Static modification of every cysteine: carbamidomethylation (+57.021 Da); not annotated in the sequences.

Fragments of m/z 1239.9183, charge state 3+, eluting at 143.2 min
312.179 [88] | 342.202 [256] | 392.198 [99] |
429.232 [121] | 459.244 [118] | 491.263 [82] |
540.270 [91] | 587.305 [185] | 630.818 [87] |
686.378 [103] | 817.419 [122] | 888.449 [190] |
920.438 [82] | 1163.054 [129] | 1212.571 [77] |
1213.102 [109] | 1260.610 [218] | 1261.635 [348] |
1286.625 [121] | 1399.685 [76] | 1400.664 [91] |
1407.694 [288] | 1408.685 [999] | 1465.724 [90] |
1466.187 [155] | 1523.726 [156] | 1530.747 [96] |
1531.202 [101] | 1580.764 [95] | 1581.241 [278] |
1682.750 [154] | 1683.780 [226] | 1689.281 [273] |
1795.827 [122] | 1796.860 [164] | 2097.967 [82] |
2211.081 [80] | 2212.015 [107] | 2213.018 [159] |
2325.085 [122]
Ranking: {"DLLSETEDPFFVLNSDVICDFPFQ(deam)AMVQFHR": "low, 60%", "DLLSETEDPFFVLN(deam)SDVICDFPFQAMVQFHR": "very low, 20%"}
The site of the modification is ambiguous.
Precursor neutral mass: 3716.733 Da
Matched peaks, assuming the first: 312.179 -> y2+ | 342.202 -> b3+ | 392.198 -> PFF internal | 429.232 -> b4+ | 459.244 -> y3+ | 540.270 -> b5-H2O+ | 587.305 -> y4+ | 686.378 -> y5+ | 817.419 -> y6+ | 888.449 -> y7+ | 1163.054 -> y19++ | 1212.571 -> y20++ | 1261.635 -> y10+ | 1399.685 -> y23-NH3++ | 1408.685 -> y11+ | 1523.726 -> y12+ | 1796.860 -> y14+ | 2097.967 -> y17+ | 2212.015 -> y18+ | 2213.018 -> y18+ 13C | 2325.085 -> y19+

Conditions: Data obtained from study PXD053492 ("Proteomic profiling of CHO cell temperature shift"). Biological source: Cricetulus griseus. Recorded for this sample: strain: CHO-K1 (monoclonal antibody producing); material: cells; medium: SFM-II; treatment: temperature shift to 31 °C. The digesting enzyme was trypsin. Fragment spectra were generated by HCD and measured on Orbitrap Eclipse.